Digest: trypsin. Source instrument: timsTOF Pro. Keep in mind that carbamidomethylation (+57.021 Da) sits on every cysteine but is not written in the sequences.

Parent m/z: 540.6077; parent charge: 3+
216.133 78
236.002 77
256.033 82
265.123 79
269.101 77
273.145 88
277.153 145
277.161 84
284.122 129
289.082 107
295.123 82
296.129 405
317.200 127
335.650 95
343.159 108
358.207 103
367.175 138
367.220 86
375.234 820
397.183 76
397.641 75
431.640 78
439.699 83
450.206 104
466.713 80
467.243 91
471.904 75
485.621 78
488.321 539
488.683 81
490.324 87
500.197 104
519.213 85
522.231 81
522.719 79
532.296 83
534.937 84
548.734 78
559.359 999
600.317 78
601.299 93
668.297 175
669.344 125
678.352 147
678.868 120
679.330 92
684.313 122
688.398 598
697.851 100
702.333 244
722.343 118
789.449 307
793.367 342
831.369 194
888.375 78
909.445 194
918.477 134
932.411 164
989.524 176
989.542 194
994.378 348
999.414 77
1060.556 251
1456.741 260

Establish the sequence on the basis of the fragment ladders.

The precursor at m/z 540.6077, charge 3+, has a neutral mass of 1618.801 Da.

y-ion series, C-terminus onward, starting at 19.018 (water plus a proton):
y ion 375.234: +356.216 = an unread stretch
y ion 488.321: +113.087 = L/I
y ion 559.359: +71.038 = A
y ion 688.398: +129.039 = E
y ion 789.449: +101.051 = T
y ion 918.477: +129.028 = E
y ion 989.524: +71.047 = A
y ion 1060.556: +71.032 = A
y ion 1456.741: +396.185 = an unread stretch
What remains between the final y ion and the whole peptide (MH+)? 163.07 = Y

b ladder, read from the N-terminal end, beginning with a proton (1.007):
b2 265.123: +264.116 = possibly T + Y (order not shown)
b ion 702.333: +437.210 = an unread stretch
b ion 831.369: +129.036 = E
b ion 932.411: +101.042 = T

b 265.123 plus y 1456.741 differs from the neutral mass plus two protons by 101.05 = T
b 265.123 plus y 1060.556 differs from the neutral mass plus two protons by 295.14 = an unread stretch

These singly charged ions give only part of the sequence: YT<295.14>AAETEAL<356.216>. Any L could be I.

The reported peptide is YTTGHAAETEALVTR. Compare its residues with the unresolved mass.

TGH weighs 295.128, for the gap of 295.14.
VTR weighs 356.217, for the gap of 356.216.
Calculated mass 1618.795 Da; observed 1618.801 Da.

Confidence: 0.99
Marked peaks: 375.234 -> y3, 488.321 -> y4, 559.359 -> y5, 688.398 -> y6, 789.449 -> y7, 918.477 -> y8, 989.524 -> y9, 1060.556 -> y10, 678.352 -> y13(2+), 1456.741 -> y14, 265.123 -> b2, 702.333 -> b7, 831.369 -> b8, 932.411 -> b9, 466.713 -> b9(2+), 358.207 -> y3-17, 669.344 -> y13-18(2+), 684.313 -> b7-18, 522.231 -> b10-18(2+), 534.937 -> p-17(3+), 367.175 -> int(TGHA), 397.183 -> int(TTGH)